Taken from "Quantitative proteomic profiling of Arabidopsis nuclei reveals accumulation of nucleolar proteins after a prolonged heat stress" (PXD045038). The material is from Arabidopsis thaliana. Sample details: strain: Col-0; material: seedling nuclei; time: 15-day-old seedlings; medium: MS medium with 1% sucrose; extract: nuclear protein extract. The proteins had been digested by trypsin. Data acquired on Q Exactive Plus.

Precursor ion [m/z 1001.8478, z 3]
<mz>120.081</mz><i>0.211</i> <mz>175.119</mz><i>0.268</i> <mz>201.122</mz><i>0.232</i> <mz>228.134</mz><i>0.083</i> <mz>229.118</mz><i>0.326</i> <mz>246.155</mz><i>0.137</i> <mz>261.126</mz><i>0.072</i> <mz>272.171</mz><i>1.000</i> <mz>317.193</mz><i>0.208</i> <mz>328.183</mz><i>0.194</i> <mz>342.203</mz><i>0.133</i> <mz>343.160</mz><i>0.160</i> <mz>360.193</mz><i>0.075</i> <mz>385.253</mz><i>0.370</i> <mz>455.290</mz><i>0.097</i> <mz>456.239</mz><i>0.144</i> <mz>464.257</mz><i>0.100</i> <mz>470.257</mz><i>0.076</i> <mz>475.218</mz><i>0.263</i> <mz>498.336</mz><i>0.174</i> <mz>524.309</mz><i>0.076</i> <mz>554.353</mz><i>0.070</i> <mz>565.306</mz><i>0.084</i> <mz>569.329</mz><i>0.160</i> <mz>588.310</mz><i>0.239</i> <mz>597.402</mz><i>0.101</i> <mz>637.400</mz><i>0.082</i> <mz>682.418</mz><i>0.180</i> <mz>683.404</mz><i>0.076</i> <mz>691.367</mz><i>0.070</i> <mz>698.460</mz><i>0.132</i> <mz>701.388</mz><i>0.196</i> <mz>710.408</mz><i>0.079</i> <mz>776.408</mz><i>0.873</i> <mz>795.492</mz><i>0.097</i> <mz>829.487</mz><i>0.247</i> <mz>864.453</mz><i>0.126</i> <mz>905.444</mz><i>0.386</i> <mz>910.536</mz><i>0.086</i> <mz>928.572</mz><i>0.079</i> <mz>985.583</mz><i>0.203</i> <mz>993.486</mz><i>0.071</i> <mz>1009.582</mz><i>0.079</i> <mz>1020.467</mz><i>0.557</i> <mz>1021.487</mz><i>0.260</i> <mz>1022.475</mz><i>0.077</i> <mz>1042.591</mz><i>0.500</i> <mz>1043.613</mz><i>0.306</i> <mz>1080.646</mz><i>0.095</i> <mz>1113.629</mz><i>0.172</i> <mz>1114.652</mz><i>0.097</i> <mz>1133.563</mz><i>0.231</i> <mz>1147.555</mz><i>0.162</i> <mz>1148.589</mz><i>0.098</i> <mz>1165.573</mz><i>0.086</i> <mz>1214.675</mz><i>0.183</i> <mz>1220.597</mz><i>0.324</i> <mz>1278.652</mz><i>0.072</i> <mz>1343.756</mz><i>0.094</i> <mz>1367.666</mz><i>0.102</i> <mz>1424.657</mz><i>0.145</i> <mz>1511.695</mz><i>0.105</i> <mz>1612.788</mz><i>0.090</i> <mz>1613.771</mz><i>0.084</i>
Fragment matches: 175.119 (y(1)), 246.155 (y(2)), 317.193 (y(3)), 464.257 (y(4)), 565.306 (y(5)), 776.408 (y(7)), 905.444 (y(8)), 1020.467 (y(9)), 1133.563 (y(10)), 1220.597 (y(11)), 1367.666 (y(12)), 1424.657 (y(13)), 1511.695 (y(14)), 1612.788 (y(15)), 229.118 (b(2)), 328.183 (b(3)), 475.218 (b(4)), 588.310 (b(5)), 701.388 (b(6)), 864.453 (b(7)), 993.486 (b(8)), 1165.573 (b(10)), 1278.652 (b(11)), 524.309 (b(5)-CH4SO), 1147.555 (b(10)-H2O), 201.122 (a(2)), 261.126 (internal M[Oxidation]L), 360.193 (internal LVM[Oxidation]), 120.081 (imm(F))
First choice: DLVM[Oxidation]LLYETALLTSGFSLDEPNTFAAR (90%)
Modifications: oxidation on M4; Explained intensity: 50%; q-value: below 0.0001; Observed mass: 3002.522 Da; Residues the ladder does not order: D1-L2, T9-A10, P21-N22